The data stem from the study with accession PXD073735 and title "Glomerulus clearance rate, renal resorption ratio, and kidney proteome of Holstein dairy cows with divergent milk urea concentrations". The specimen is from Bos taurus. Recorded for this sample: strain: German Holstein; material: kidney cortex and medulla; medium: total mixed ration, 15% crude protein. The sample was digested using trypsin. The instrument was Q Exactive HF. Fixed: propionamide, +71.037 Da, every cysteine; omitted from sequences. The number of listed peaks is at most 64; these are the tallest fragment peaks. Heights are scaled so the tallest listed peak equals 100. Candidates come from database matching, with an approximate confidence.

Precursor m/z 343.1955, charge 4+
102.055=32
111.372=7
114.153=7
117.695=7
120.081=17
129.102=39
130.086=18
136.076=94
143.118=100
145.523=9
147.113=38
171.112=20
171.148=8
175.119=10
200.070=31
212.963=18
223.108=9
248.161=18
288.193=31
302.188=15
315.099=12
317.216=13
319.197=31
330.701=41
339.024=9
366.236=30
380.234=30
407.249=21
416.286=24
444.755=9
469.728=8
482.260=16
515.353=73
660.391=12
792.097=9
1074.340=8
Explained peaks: y1 +K (147.11) | y2 +T (248.16) | y3 +A (319.20) | y4 +Y (482.26) | b3 +LRH (407.25) | b5++ +PV (302.19) | b6 +G (660.39) | b6++ (330.70) | b7++ +V (380.23) | b8++ +E (444.76) | y1-H2O (129.10) | y1-NH3 (130.09) | imm(E) (102.06) | imm(Y) (136.08)
Possible peptides:
1. LRHPVGVEYATK (prob. 99%)
PTMs: none
Mass error: +1.1 ppm
Bonds covered: 8 of 11
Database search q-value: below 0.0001
Species: Bos taurus
Order not shown by the fragments: L1-H3, P4-V5